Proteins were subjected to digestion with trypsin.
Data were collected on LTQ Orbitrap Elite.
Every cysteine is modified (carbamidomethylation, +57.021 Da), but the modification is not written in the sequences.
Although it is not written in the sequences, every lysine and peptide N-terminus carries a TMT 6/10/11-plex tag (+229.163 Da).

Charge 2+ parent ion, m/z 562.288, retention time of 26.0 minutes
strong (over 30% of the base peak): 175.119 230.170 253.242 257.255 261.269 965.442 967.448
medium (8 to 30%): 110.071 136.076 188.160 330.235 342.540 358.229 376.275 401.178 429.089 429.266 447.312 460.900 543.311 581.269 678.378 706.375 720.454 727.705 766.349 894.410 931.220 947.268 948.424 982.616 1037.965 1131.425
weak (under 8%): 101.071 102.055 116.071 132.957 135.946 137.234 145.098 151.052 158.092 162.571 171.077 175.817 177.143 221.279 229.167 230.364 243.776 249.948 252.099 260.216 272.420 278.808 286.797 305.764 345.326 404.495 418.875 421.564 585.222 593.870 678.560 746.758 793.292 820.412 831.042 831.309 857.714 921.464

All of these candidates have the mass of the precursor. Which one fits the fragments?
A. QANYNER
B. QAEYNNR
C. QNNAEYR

A
Matched b and y ions stand at 8 for A, 4 for B and 3 for C.

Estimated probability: 0.98
Fragment ions: 175.119 [y1 +R], 581.269 [y4 +YNE], 766.349 [y6 +AN], 358.229 [b1 +Q], 429.266 [b2 +A], 543.311 [b3 +N], 706.375 [b4 +Y], 820.412 [b5 +N], 158.092 [y1-NH3], 401.178 [y3-NH3], 330.235 [a1], 678.378 [a4], 101.071 [imm. Q], 102.055 [imm. E], 136.076 [imm. Y], 230.170 [whole tag]